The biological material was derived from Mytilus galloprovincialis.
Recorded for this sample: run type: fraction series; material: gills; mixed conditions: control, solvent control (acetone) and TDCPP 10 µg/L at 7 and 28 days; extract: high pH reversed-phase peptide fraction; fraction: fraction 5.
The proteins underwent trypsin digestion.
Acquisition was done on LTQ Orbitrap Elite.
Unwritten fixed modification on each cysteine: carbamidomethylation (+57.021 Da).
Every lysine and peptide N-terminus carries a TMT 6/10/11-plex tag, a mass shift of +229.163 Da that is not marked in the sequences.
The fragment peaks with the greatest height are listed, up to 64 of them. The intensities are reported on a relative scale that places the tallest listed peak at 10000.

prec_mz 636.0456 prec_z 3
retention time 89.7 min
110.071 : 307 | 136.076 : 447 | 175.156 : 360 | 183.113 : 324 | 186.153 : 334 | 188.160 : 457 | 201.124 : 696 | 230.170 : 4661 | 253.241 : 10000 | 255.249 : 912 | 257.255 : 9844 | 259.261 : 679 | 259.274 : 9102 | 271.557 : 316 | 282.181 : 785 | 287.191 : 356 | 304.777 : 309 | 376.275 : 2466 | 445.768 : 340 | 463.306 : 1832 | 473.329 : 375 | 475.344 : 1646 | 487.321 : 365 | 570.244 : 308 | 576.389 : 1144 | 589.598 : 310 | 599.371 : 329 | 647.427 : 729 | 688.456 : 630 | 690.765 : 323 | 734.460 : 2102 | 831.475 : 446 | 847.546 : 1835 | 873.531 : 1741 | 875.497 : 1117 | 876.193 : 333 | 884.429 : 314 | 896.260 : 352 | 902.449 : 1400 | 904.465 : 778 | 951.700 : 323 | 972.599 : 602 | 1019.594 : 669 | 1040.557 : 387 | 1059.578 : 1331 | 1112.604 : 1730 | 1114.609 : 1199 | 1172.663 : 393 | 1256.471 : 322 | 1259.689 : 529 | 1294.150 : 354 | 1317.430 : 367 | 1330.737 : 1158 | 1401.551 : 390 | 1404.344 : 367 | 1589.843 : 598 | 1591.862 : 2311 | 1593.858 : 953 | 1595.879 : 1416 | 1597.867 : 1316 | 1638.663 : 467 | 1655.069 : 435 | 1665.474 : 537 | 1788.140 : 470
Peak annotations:
m/z 376.275: y1
m/z 463.306: y2
m/z 576.389: y3
m/z 647.427: y4
m/z 734.460: y5
m/z 847.546: y6
m/z 1019.594: y8
m/z 287.191: b1
m/z 1059.578: b6
m/z 1172.663: b7
m/z 1259.689: b8
m/z 1330.737: b9
m/z 230.170: cleaved tag
Candidate: GKNEGDLSALSK [99%]
Calculated mass: 1905.1140 Da | Explained intensity: 24% | Neutral mass: 1905.115 Da